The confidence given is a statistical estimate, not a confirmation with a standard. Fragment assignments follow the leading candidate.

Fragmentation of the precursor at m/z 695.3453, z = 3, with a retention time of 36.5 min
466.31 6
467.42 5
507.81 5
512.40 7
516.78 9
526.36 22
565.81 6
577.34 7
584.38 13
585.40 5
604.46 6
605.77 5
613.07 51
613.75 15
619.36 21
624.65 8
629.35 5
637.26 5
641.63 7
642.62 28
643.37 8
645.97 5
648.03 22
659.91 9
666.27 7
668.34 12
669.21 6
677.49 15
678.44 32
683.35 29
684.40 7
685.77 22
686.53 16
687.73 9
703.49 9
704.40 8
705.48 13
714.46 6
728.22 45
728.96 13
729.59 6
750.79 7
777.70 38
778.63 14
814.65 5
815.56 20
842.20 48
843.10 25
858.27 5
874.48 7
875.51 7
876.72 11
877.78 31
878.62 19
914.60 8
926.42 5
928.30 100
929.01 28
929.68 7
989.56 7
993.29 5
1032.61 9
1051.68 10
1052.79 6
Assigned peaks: 516.78 (b9^2) | 526.36 (y9^2) | 584.38 (y5) | 585.40 (y5 M+1) | 604.46 (y10^2) | 648.03 (y11^2) | 728.22 (y12^2) | 777.70 (y13^2) | 842.20 (y14^2) | 877.78 (y15^2) | 928.30 (y16^2) | 1032.61 (b9) | 1051.68 (y9) | 1052.79 (y9 M+1)
Proposed peptides:
1) VETAEVC[+57.0215]SRPQELPQSPR with an M+1 precursor | weak, 55%
2) VETAEVC[+57.0215]SRPQ[+0.9840]ELPQSPR | very weak, 30%
Protein match: Ubiquitin carboxyl-terminal hydrolase MINDY-1 (Mindy1, Q76LS9)
Position in protein: 88-105
Protein's organism: Mus musculus

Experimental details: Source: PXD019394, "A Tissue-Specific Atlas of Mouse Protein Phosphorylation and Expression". The sample is from Mus musculus. Experimental condition: run type: fraction series; material: brain; extract: whole proteome, in-gel tryptic digest; fraction: 7. The peptides come from proteins digested with trypsin. Recorded with CID fragmentation (instrument: LTQ Orbitrap). Low-resolution MS/MS; allow 0.5 m/z on fragment masses.